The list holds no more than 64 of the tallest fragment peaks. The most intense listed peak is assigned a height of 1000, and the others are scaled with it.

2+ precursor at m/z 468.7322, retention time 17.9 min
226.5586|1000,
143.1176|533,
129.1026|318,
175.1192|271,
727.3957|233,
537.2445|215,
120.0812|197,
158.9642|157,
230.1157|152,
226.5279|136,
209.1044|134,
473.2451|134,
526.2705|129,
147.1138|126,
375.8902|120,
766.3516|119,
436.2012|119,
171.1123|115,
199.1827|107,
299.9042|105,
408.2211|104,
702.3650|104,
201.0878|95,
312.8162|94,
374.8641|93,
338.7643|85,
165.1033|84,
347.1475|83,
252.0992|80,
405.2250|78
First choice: GITQTGM[Oxidation]GR
Estimated probability: 99%
Modifications: oxidation on M7 | Elemental formula: C36H65N13O14S | Calculated mass: 935.4495 Da | Precursor mass error: +0.4 ppm | Backbone bonds with an ion: 4 of 8 | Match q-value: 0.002 | Neutral mass: 935.450 Da | Order not fixed by the main ion series: G1-I2, T3-Q4, G6-G8
Explained peaks: 175.1192 (y1); 436.2012 (y4); 537.2445 (y5); 766.3516 (y7); 171.1123 (b2); 473.2451 (y5-CH4SO); 143.1176 (a2)

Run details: Taxonomy: Fomitopsis pinicola. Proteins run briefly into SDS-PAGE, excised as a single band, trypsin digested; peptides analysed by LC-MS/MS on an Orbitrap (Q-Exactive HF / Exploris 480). Proteins were cut into peptides with trypsin. What were the spectra measured on? Orbitrap Exploris 480.